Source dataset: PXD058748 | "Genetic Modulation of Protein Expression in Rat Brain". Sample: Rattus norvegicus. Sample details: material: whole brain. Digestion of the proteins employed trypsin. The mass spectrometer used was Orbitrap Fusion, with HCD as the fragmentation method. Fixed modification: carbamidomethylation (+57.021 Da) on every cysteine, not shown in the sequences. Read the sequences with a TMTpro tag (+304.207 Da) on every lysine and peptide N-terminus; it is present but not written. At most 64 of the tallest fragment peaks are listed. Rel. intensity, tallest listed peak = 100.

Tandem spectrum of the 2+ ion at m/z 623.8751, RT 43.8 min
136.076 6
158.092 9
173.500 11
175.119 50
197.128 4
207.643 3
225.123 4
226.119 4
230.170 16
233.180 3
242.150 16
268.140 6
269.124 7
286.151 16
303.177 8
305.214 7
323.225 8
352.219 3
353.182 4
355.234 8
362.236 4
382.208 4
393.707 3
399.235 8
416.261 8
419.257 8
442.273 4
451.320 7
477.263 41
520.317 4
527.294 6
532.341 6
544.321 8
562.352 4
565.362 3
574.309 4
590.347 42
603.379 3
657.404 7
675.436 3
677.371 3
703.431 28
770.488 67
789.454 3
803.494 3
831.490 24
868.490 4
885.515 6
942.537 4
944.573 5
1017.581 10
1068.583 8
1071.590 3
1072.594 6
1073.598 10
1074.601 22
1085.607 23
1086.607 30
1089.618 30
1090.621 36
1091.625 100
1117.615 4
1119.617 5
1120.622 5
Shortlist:
#1 GDIIQLQR (prob. 0.99)
Elemental formula: C48[13C]7H96N14[15N]2O16; Precursor mass error: -0.7 ppm; Neutral mass: 1245.736 Da; Residues the ladder does not order: none
Labelled peaks: 175.119 y1 +R | 303.177 y2 +Q | 416.261 y3 +L | 544.321 y4 +Q | 657.404 y5 +I | 770.488 y6 +I | 885.515 y7 +D | 362.236 b1 +G | 477.263 b2 +D | 590.347 b3 +I | 703.431 b4 +I | 831.490 b5 +Q | 944.573 b6 +L | 158.092 y1-NH3 | 286.151 y2-NH3 | 399.235 y3-NH3 | 527.294 y4-NH3 | 868.490 y7-NH3 | 562.352 a3 | 675.436 a4 | 803.494 a5 | 242.150 internal IQ | 355.234 internal IIQ | 305.214 cleaved tag